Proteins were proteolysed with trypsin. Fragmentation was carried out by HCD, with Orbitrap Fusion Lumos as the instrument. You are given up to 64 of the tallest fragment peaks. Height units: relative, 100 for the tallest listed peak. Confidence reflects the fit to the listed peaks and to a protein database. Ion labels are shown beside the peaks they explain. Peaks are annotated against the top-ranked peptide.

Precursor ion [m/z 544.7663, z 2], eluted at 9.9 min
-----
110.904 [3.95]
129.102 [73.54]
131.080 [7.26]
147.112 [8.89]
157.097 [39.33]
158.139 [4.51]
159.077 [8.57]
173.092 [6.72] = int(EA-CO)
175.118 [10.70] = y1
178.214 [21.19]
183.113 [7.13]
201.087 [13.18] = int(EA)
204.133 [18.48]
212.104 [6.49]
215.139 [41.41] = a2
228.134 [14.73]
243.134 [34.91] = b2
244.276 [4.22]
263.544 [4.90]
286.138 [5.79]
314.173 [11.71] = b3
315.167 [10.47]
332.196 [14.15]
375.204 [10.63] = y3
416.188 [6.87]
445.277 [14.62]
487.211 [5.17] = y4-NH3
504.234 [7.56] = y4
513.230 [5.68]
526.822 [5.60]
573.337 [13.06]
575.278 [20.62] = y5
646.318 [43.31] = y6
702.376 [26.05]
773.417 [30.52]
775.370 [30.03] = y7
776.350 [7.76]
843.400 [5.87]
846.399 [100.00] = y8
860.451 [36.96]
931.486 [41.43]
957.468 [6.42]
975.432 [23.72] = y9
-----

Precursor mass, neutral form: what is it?
M = (m/z − 1.00728) × 2 = 1087.518 Da.

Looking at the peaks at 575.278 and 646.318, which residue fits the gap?
The spacing comes out at 71.040. That corresponds to alanine (A), residue mass 71.037.

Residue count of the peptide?
10 residues in total.

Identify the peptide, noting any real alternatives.
1) LEAEAAEAER	99%
Likely interfering peptide: GVASAEQIQGK [z=2] - y1 147.11, b2 157.10, y2 204.13, b3 228.13, b4 315.17, y3 332.20, y4 445.28, y5 573.34, y6 702.38, y7 773.42, y8 860.45, y9 931.49